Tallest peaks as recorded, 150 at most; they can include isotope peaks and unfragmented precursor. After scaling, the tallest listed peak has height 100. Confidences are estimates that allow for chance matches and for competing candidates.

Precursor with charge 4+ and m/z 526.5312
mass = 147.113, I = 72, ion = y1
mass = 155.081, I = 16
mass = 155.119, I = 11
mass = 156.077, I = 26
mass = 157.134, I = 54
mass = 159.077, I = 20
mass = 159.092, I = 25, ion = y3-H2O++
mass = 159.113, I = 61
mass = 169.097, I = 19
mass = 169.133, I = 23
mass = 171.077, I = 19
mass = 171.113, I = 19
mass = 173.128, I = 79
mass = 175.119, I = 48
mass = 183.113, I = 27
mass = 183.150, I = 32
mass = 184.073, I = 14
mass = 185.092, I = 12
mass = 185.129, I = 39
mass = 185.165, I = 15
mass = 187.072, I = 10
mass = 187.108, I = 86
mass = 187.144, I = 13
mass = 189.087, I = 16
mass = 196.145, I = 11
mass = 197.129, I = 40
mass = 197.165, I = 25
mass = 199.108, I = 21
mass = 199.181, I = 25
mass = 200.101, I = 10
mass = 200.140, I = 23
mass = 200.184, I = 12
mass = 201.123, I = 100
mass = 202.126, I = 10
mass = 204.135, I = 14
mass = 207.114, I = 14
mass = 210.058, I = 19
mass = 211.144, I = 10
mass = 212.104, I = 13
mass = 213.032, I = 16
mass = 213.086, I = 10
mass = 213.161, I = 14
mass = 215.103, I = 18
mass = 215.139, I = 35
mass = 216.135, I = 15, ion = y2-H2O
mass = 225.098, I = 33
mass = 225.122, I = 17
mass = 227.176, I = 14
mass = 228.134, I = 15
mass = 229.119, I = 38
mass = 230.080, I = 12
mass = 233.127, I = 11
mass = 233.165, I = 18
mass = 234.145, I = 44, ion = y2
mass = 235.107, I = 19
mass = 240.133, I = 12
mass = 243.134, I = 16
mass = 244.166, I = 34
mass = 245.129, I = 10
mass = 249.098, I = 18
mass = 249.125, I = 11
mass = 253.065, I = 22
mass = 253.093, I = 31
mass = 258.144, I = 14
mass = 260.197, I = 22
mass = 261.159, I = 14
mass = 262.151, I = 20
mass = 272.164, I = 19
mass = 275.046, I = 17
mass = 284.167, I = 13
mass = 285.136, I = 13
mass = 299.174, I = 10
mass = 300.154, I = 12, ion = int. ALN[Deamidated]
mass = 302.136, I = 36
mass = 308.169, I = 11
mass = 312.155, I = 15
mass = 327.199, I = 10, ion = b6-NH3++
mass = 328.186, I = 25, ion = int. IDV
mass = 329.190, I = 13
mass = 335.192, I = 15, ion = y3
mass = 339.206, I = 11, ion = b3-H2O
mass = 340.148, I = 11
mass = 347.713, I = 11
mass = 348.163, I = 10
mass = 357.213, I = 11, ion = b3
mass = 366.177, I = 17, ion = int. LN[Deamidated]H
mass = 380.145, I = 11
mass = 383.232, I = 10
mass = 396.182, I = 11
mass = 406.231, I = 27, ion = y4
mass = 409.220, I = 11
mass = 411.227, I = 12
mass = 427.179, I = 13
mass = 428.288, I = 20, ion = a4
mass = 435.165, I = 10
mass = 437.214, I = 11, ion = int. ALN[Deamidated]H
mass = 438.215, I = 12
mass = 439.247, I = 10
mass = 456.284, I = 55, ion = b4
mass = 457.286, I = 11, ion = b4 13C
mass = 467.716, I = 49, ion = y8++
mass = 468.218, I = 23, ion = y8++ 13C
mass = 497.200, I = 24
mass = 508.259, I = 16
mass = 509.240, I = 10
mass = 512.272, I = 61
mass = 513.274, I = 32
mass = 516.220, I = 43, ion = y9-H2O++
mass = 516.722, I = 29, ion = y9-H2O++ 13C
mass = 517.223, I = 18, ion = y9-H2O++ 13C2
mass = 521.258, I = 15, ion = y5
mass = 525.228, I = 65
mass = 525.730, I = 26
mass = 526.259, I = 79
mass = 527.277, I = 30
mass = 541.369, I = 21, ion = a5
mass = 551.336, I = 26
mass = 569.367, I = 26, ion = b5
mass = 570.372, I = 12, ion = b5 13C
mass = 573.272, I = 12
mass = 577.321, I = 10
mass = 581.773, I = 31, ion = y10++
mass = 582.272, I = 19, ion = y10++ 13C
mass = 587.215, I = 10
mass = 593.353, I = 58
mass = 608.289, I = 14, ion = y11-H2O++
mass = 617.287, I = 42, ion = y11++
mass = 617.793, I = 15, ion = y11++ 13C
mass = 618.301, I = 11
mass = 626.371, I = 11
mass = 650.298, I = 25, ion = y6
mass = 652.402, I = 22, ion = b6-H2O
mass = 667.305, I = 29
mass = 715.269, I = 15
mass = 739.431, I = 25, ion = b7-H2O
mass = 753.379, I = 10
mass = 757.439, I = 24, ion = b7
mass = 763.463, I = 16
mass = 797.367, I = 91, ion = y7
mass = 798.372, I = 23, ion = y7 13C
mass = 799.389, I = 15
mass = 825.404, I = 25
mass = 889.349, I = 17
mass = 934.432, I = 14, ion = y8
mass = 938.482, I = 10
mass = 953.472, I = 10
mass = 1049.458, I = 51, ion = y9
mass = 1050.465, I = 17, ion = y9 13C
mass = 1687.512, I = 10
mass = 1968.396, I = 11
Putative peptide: KIDVLTSIALN[Deamidated]HFEDATSK, 99%
Elemental formula: C93H151N23O32
Calculated mass: 2102.0896 Da
Mass error: +2.9 ppm
Intensity explained: 30%
Bond coverage: 15 of 18
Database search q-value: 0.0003
Protein match: Protein containing ALS2cr12 (ALS2CR12) signature (B0507.8, Q22882)
Organism: Caenorhabditis elegans
Precursor neutral mass: 2102.096 Da
Stretches of unproven order: K1-D3, T6-S7

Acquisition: The study covers Caenorhabditis elegans and Homo sapiens. Enzyme used for proteolysis: trypsin. Mass spectrometer: Q Exactive HF. Fragmentation method: HCD.